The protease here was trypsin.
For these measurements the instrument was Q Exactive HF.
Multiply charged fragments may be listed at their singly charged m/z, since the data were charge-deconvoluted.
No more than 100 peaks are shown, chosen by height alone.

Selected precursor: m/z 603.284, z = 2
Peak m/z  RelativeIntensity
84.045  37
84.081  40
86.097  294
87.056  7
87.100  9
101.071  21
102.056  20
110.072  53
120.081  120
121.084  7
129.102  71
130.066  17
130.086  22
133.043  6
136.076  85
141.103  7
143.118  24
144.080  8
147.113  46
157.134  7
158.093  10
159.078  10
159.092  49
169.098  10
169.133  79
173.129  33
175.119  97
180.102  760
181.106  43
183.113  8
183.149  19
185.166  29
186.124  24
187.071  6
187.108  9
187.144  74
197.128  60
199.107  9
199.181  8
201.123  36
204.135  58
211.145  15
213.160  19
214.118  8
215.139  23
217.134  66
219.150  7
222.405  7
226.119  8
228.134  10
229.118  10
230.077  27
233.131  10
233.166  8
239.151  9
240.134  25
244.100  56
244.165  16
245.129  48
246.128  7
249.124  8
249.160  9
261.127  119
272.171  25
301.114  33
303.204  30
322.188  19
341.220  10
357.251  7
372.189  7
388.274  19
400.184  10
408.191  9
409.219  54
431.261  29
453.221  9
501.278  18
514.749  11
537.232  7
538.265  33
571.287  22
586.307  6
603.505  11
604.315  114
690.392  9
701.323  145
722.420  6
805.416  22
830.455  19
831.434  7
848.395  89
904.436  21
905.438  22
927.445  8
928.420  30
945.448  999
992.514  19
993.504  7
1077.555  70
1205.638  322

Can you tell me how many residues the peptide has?
A total of 9 residues.

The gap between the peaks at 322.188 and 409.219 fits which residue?
Observed 87.031, residue mass 87.032, matched to serine (S).

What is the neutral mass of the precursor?
First m/z − 1.00728, then × 2: 1204.553 Da.

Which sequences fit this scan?
LM[Oxidation]PFYESFR
ID confidence: 99%
Could also be: none

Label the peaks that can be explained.
m/z 175.12: y1
m/z 322.19: y2
m/z 409.22: y3
m/z 538.27: y4
m/z 701.32: y5
m/z 848.40: y6
m/z 945.45: y7
m/z 261.13: b2
m/z 158.09: y1-17
m/z 927.45: y7-18
m/z 928.42: y7-17
m/z 197.13: b2-64
m/z 604.32: b5-64
m/z 233.13: a2
m/z 571.29: precursor-64^2+
m/z 217.13: int. PF-28
m/z 245.13: int. PF
m/z 408.19: int. PFY
m/z 537.23: int. PFYE
m/z 84.05: E-18 immonium
m/z 86.10: L/I immonium
m/z 102.06: E immonium
m/z 120.08: F immonium
m/z 136.08: Y immonium
m/z 87.10: L/I immonium iso1
m/z 121.08: F immonium iso1

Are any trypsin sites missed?
No site was missed.